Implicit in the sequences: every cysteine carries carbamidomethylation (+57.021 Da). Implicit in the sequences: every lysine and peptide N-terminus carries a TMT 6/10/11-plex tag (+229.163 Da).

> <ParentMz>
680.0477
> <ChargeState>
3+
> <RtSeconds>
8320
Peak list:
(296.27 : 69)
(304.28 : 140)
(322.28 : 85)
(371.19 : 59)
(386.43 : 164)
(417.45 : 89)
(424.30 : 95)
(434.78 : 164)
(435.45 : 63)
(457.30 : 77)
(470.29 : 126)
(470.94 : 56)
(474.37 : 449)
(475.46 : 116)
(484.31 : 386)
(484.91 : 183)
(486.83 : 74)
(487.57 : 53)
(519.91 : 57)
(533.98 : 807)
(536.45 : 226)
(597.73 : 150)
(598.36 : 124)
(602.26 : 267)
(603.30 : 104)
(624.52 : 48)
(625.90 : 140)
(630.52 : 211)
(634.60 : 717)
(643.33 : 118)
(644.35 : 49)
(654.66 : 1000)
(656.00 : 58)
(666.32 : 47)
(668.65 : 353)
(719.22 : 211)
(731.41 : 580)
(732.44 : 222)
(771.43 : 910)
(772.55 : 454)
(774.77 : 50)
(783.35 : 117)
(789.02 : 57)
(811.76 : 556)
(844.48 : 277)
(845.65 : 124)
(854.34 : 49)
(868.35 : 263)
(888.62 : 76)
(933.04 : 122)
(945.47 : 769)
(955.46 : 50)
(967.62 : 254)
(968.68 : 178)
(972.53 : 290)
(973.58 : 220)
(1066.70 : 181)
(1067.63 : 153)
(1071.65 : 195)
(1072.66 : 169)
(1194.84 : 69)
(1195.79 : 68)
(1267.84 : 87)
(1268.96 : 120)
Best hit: LGGWQPVVQLEQGLER
Certainty: 99%
Runners-up: -
Mods: only the fixed ones
Chemical formula: C89[13C]4H149N24[15N]O26
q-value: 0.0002
Stretches of unproven order: L1-W4, E15-R16
Ions assigned: 304.28 = y2+, 474.37 = y4+, 602.26 = y5+, 731.41 = y6+, 844.48 = y7+, 972.53 = y8+, 486.83 = y8++, 1071.65 = y9+, 536.45 = y9++, 1267.84 = y11+, 634.60 = y11++, 643.33 = b4+, 771.43 = b5+, 386.43 = b5++, 434.78 = b6++, 967.62 = b7+, 484.31 = b7++, 1066.70 = b8+, 533.98 = b8++, 1194.84 = b9+, 597.73 = b9++, 654.66 = b10++, 719.22 = b11++, 811.76 = b13++, 955.46 = y8-NH3+, 868.35 = b14++ or b6+, 475.46 = y4+ 13C, 603.30 = y5+ 13C, 644.35 = b4+ 13C, 732.44 = y6+ 13C, 772.55 = b5+ 13C, 845.65 = y7+ 13C, 968.68 = b7+ 13C, 973.58 = y8+ 13C, 1067.63 = b8+ 13C, 1072.66 = y9+ 13C

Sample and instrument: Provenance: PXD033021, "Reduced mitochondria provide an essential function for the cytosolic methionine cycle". Sample source (organism): Paratrimastix pyriformis. Recorded for this sample: material: cells; tmt channels: differential centrifugation subcellular fractions (LOPIT). The peptides come from proteins digested with trypsin. Fragment spectra were generated by CID and measured on Orbitrap Fusion. Expect fragment mass errors of up to 0.5 m/z.